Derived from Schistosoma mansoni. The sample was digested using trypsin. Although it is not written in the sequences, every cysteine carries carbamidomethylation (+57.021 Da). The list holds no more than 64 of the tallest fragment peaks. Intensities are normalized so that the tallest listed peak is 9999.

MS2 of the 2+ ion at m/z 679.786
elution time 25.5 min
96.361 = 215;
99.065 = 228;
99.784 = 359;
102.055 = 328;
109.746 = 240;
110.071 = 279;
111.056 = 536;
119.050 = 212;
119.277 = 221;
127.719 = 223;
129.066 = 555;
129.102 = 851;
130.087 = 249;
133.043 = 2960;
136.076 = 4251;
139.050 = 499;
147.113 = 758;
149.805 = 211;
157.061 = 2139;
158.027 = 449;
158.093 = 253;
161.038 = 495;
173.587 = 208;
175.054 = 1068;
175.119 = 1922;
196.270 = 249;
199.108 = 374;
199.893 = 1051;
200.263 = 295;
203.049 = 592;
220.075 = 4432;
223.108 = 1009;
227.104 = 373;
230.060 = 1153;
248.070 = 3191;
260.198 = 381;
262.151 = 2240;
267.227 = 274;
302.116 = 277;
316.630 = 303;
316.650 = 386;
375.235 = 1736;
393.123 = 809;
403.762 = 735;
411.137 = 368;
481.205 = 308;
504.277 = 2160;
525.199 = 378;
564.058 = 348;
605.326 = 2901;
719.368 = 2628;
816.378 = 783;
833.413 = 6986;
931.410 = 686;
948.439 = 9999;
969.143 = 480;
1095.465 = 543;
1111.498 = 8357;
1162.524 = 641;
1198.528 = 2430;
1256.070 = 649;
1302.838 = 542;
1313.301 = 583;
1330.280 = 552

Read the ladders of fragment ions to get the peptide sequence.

Neutral mass 1357.557 Da (precursor m/z 679.786, 2+).

Start at 19.018 (water plus a proton) and follow the y series from the C-terminus:
y1 175.119: +156.101 = R
y2 262.151: +87.032 = S
y3 375.235: +113.084 = L/I
y4 504.277: +129.042 = E
y5 605.326: +101.049 = T
y6 719.368: +114.042 = N
y7 833.413: +114.045 = N
y8 948.439: +115.026 = D
y9 1111.498: +163.059 = Y
y10 1198.528: +87.030 = S
From the last y ion to the whole peptide (MH+): 160.04 = C(+57.02)

Beginning at a proton (1.007), read the b ions from the N-terminus:
b2 248.070: +247.063 = tentatively C(+57.02) + S, order unknown
b3 411.137: +163.067 = Y

Peptide matched to the spectrum: CSYDNNTEISR, computed mass 1357.557 Da. Caveat: nothing in these steps tells L from I.

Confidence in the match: 0.99
Fragment ions: [(102.055, "immonium E"), (133.043, "a1"), (136.076, "immonium Y"), (158.093, "y1-NH3"), (175.119, "y1"), (220.075, "a2"), (230.060, "b2-H2O"), (248.070, "b2"), (262.151, "y2"), (375.235, "y3"), (393.123, "b3-H2O"), (411.137, "b3"), (504.277, "y4"), (605.326, "y5"), (719.368, "y6"), (816.378, "y7-NH3"), (833.413, "y7"), (931.410, "y8-NH3"), (948.439, "y8"), (1111.498, "y9"), (1198.528, "y10")]